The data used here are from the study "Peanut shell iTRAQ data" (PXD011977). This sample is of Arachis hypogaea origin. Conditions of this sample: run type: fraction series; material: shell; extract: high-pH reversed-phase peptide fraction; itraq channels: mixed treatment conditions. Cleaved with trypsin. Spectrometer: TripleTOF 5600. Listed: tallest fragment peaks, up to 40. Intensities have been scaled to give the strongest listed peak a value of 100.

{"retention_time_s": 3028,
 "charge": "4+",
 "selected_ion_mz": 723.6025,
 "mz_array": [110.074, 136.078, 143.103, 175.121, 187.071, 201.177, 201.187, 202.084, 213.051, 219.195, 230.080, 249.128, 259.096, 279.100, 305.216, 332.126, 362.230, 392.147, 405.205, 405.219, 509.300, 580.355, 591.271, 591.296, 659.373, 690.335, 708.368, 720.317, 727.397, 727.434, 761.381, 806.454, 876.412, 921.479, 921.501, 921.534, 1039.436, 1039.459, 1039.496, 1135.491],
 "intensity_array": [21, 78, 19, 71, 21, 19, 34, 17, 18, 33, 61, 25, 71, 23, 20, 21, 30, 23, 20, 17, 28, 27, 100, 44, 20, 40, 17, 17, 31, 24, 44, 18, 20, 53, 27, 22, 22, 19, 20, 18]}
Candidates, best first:
#1 DNFEDLPEK[iTRAQ8plex]FDVVYDAVGETER [90%]
Elemental formula: C121[13C]7H191N30[15N]O45
Error: -0.2 ppm
Bonds covered: 8 of 21
Measured neutral mass: 2890.381 Da
Residues whose order the peaks leave open: D1-N2, F3-V13, G18-E19, T20-E21
Peaks accounted for:
175.121  y1
405.205  y3
591.271  y5
690.335  y6
761.381  y7
876.412  y8
1039.459  y9
230.080  b2
213.051  b2-NH3
202.084  a2
392.147  int. FED
921.501  int. PEK[iTRAQ8plex]FD
136.078  imm. Y